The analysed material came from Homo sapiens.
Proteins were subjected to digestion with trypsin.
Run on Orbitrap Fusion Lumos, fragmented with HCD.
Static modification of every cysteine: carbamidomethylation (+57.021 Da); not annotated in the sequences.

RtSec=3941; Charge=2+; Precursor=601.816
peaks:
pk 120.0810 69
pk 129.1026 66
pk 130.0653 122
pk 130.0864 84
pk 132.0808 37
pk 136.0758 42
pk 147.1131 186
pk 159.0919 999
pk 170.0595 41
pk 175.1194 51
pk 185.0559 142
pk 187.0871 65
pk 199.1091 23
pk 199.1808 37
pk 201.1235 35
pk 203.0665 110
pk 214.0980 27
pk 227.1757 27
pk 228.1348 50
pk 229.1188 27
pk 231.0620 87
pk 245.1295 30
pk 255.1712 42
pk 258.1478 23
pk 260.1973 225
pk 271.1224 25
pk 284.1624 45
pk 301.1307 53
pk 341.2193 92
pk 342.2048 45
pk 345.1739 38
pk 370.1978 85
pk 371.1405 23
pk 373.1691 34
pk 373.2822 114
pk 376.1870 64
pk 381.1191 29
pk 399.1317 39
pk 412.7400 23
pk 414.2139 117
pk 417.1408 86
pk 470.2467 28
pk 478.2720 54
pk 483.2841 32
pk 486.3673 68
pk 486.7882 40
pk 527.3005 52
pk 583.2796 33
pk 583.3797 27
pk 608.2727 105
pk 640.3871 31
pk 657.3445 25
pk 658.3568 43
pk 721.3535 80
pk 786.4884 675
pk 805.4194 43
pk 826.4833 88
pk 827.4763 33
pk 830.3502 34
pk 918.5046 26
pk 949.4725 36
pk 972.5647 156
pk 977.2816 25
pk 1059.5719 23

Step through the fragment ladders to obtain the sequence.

Precursor: m/z 601.816; charge: 2+; neutral mass: 1201.617 Da.

y series | from C-terminus | start H2O + H+ (19.018):
y1 147.1131: +128.0953 = K
y2 260.1973: +113.0842 = L/I
y3 373.2822: +113.0849 = L/I
y4 486.3673: +113.0851 = L/I
y6 786.4884: +300.1211 = a gap that may be H + Y, or N + W (this step gives no order)
y7 972.5647: +186.0763 = W
Gap from the last y ion to MH+: 230.06 = maybe D + D

The b series goes from the N-terminus, and its starting value is a proton (1.007):
b2 231.0620: +230.0547 = maybe D + D
b3 417.1408: +186.0788 = W
b(n) 830.3502: +413.2094 = an unread stretch
From: last b ion; to: whole peptide (MH+ - H2O); difference: 354.26 = an unread stretch

That gives [230.0547 Da]W[300.1211 Da]LLLK; these steps do not settle the rest. Read L as L or I.

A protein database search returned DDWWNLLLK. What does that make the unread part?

230.0547 = DD (calculated 230.054)
300.1211 = WN (calculated 300.122)
Calculated mass 1201.613 Da; observed 1201.617 Da.

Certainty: confident
Peak labels:
ion	m/z
y1	147.1131
y2	260.1973
y3	373.2822
y4	486.3673
y6	786.4884
y7	972.5647
y7^2+	486.7882
b2	231.0620
b3	417.1408
b6	830.3502
y1-18	129.1026
y1-17	130.0864
y5-17	583.3797
y7-17^2+	478.2720
b3-18	399.1317
a2	203.0665
int. LL-28	199.1808
int. LL	227.1757
int. NL	228.1348
int. WN	301.1307
int. NLL	341.2193
int. WW-28	345.1739
int. WW	373.1691
int. WNL	414.2139
int. WNLL	527.3005
immonium W	159.0919